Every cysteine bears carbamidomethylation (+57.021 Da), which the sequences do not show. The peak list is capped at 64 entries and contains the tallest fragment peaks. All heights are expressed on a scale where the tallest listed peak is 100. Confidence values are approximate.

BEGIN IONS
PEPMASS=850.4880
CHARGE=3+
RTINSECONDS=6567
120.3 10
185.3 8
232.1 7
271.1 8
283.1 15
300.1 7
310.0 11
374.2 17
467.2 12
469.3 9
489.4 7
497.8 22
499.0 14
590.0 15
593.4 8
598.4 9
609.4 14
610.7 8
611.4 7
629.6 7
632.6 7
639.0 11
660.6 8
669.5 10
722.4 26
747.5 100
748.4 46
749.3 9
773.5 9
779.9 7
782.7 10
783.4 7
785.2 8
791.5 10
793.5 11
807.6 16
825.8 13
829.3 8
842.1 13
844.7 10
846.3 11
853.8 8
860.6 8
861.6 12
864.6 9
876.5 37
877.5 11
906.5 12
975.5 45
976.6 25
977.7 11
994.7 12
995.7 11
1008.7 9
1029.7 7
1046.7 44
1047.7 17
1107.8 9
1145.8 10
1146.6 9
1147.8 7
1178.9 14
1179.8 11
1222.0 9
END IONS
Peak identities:
ion	m/z
y5	593.4
y7 +PG	747.5
y7++	374.2
y8 +E	876.5
y9 +V	975.5
y10 +A	1046.7
y11 +V	1145.8
b2 +AL	185.3
b5 +PGQ	467.2
b8 +LAA	722.4
b9 +A	793.5
b10 +L	906.5
b11++ +A	489.4
b14++ +SGG	590.0
y10-NH3	1029.7
p-H2O+++	844.7
immonium F	120.3
y7 M+1	748.4
y8 M+1	877.5
y9 M+1	976.6
y10 M+1	1047.7
Ranking:
1) ALPGQLAAALASGGLLVAVEPGASLFR (confidence 99%)
Modified residues: none
Molecular formula: C116H193N31O33
Monoisotopic mass: 2548.4377 Da
Mass error: +1.7 ppm
Bonds covered: 13 of 26
Order not shown by the fragments: A1-L2, P3-Q5, L6-A8, S12-G14, P21-G22, A23-R27

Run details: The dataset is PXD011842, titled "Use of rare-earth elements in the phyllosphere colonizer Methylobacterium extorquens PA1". Sample species: Methylorubrum extorquens PA1. For digestion, trypsin was used. The peptide ions were fragmented by HCD; the mass spectrometer was Orbitrap Fusion. MS2 resolution: low (0.5 m/z tolerance).